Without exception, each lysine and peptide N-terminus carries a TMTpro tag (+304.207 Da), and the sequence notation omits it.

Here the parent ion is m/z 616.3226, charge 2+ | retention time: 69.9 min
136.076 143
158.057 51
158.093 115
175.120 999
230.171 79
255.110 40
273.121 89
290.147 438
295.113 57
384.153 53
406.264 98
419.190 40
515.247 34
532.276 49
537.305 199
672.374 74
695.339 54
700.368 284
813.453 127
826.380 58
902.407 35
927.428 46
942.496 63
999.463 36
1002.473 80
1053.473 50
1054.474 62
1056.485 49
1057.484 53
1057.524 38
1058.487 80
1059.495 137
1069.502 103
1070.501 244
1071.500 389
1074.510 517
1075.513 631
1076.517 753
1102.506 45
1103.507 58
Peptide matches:
1) TMYLEDR | almost certain
PTMs: only the fixed ones
Matched intensity: 45%
Backbone bonds with an ion: 6 of 6
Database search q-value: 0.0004
Neutral mass: 1230.631 Da
Order taken from the database: none
Fragment ions:
136.076 143 imm. Y
158.057 51 n/a
158.093 115 y(1)-NH3
175.120 999 y(1)
230.171 79 n/a
255.110 40 n/a
273.121 89 y(2)-NH3
290.147 438 y(2)
295.113 57 internal-MY
384.153 53 n/a
406.264 98 b(1)
419.190 40 y(3)
515.247 34 y(4)-NH3
532.276 49 y(4)
537.305 199 b(2)
672.374 74 a(3)
695.339 54 y(5)
700.368 284 b(3)
813.453 127 b(4)
826.380 58 y(6)
902.407 35 n/a
927.428 46 n/a
942.496 63 b(5)
999.463 36 n/a
1002.473 80 n/a
1053.473 50 n/a
1054.474 62 n/a
1056.485 49 n/a
1057.484 53 n/a
1057.524 38 b(6)
1058.487 80 n/a
1059.495 137 n/a
1069.502 103 n/a
1070.501 244 n/a
1071.500 389 n/a
1074.510 517 n/a
1075.513 631 n/a
1076.517 753 n/a
1102.506 45 n/a
1103.507 58 n/a

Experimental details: Sample: Mus musculus. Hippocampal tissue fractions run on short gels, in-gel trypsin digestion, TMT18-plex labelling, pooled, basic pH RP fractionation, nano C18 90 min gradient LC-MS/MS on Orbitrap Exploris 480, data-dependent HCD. Recorded for this sample: run type: fraction series; material: hippocampus; fraction: 34. Protease: trypsin. Setup: Orbitrap Exploris 480, HCD.